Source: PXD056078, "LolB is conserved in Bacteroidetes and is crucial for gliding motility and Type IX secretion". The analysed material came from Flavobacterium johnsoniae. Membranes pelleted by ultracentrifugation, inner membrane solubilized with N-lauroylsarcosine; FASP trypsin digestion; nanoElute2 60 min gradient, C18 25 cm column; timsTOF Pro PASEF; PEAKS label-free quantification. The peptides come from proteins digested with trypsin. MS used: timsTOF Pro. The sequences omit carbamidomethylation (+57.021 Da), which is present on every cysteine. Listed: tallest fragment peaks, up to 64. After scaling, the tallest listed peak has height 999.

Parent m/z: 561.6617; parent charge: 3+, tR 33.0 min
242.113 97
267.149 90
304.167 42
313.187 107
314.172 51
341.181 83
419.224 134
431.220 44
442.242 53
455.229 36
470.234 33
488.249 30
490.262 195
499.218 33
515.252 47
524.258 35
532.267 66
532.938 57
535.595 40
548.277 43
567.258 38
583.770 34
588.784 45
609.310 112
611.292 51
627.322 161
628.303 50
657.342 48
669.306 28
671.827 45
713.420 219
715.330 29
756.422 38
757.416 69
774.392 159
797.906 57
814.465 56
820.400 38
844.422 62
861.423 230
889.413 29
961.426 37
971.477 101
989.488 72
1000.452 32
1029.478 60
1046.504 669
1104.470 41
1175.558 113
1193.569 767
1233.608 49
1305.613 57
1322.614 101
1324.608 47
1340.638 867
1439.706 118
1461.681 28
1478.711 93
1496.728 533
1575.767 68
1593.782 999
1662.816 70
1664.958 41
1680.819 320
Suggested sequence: LKNAETVLTPEVLQK
Posterior probability: 0.60
Not ruled out: none
Precursor neutral mass: 1681.963 Da
Labelled peaks:
242.113 97 ?
267.149 90 ?
304.167 42 ?
313.187 107 ?
314.172 51 ?
341.181 83 ?
419.224 134 ?
431.220 44 ?
442.242 53 ?
455.229 36 ?
470.234 33 ?
488.249 30 ?
490.262 195 ?
499.218 33 ?
515.252 47 ?
524.258 35 ?
532.267 66 ?
532.938 57 ?
535.595 40 ?
548.277 43 ?
567.258 38 ?
583.770 34 ?
588.784 45 ?
609.310 112 ?
611.292 51 ?
627.322 161 ?
628.303 50 ?
657.342 48 ?
669.306 28 ?
671.827 45 ?
713.420 219 y6
715.330 29 ?
756.422 38 b7
757.416 69 ?
774.392 159 ?
797.906 57 ?
814.465 56 y7
820.400 38 ?
844.422 62 ?
861.423 230 ?
889.413 29 ?
961.426 37 ?
971.477 101 ?
989.488 72 ?
1000.452 32 ?
1029.478 60 ?
1046.504 669 ?
1104.470 41 ?
1175.558 113 ?
1193.569 767 ?
1233.608 49 ?
1305.613 57 ?
1322.614 101 ?
1324.608 47 ?
1340.638 867 ?
1439.706 118 ?
1461.681 28 ?
1478.711 93 ?
1496.728 533 ?
1575.767 68 ?
1593.782 999 ?
1662.816 70 ?
1664.958 41 ?
1680.819 320 ?
Probably co-isolated: SPGVFFGQSFHANGTK, 3+, precursor 560.94. Ions: 242.113 is b3, 341.181 is b4, 419.224 is y4, 488.249 is b5, 490.262 is y5, 627.322 is y6, 774.392 is y7, 820.400 is b8, 861.423 is y8, 1046.504 is y10, 1193.569 is y11, 1340.638 is y12, 1439.706 is y13, 1496.728 is y14, 1593.782 is y15